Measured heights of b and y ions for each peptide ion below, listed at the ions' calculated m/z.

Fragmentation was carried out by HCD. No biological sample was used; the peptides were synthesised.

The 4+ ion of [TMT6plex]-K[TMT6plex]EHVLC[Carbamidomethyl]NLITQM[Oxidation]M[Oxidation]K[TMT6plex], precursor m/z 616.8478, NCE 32
335.677: 1250 <y3 2+>
376.276: 1875 <y1>
399.706: 625 <y4 2+>
409.242: 625 <b6 3+>
427.268: 625 <b3 2+>
447.257: 3438 <b7 3+>
450.230: 1562 <y5 2+>
476.803: 938 <b4 2+>
484.951: 2500 <b8 3+>
523.311: 1875 <y2>
533.345: 1250 <b5 2+>
556.329: 938 <b10 3+>
613.360: 1250 <b6 2+>
648.027: 312 <b12 3+>
670.381: 10000 <b7 2+>
726.924: 10000 <b8 2+>
783.466: 3438 <b9 2+>
798.405: 938 <y4>
833.989: 625 <b10 2+>
899.453: 1875 <y5>

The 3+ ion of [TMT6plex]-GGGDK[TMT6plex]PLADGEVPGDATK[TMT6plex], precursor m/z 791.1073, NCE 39
376.276: 3799 <y1>
409.234: 1200 <y6 2+>
437.263: 1500 <b5 2+>
477.323: 1300 <y2>
485.790: 500 <b6 2+>
516.262: 4500 <b4>
542.332: 1899 <b7 2+>
548.361: 3799 <y3>
577.850: 2200 <b8 2+>
635.364: 10000 <b9 2+>
663.387: 800 <y4>
663.875: 900 <b10 2+>
720.409: 1000 <y5>
728.396: 4500 <b11 2+>
777.930: 1100 <b12 2+>
817.462: 7002 <y6>
873.519: 800 <b5>
916.530: 700 <y7>
928.530: 1400 <y14 2+>
1102.594: 2500 <y9>
1217.621: 900 <y10>

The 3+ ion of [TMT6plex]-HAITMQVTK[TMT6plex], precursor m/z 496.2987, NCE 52
184.118: 1000 <b1 2+>
219.637: 500 <b2 2+>
276.179: 200 <b3 2+>
326.703: 200 <b4 2+>
367.229: 10000 <b1>
376.276: 3101 <y1>
438.266: 9199 <b2>
477.323: 3701 <y2>
551.350: 2200 <b3>
576.392: 900 <y3>
652.398: 800 <b4>
704.450: 100 <y4>

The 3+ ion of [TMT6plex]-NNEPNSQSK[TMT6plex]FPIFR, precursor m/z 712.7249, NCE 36
175.119: 6099 <y1>
322.187: 1200 <y2>
344.213: 2600 <b1>
435.271: 200 <y3>
458.256: 3000 <b2>
518.829: 300 <y6 2+>
532.324: 4099 <y4>
562.345: 1000 <y7 2+>
587.299: 10000 <b3>
626.374: 800 <y8 2+>
669.890: 1300 <y9 2+>
679.393: 1899 <y5>
684.351: 400 <b4>
726.912: 400 <y10 2+>
729.391: 4199 <b9 2+>
775.438: 8999 <y11 2+>
798.394: 1899 <b5>
802.925: 4600 <b10 2+>
839.959: 1000 <y12 2+>
851.452: 700 <b11 2+>
885.426: 1000 <b6>
896.981: 1700 <y13 2+>
907.994: 1600 <b12 2+>
981.528: 4800 <b13 2+>
1013.485: 800 <b7>
1036.651: 500 <y6>
1100.517: 600 <b8>
1123.682: 1200 <y7>
1251.741: 600 <y8>
1338.773: 600 <y9>
1452.816: 400 <y10>
1549.869: 1300 <y11>

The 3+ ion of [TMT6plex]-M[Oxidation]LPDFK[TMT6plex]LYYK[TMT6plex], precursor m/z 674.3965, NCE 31
376.276: 900 <y1>
377.206: 1100 <b1>
490.290: 1000 <b2>
539.339: 1100 <y2>
586.876: 500 <y5 2+>
603.852: 500 <b6 2+>
660.410: 10000 <y6 2+>
702.369: 3201 <b4>
717.924: 200 <y7 2+>
741.925: 300 <b8 2+>
766.450: 3799 <y8 2+>
815.486: 1000 <y4>
822.992: 1600 <y9 2+>
849.438: 100 <b5>
1531.892: 100 <y8>
1645.906: 200 <b9>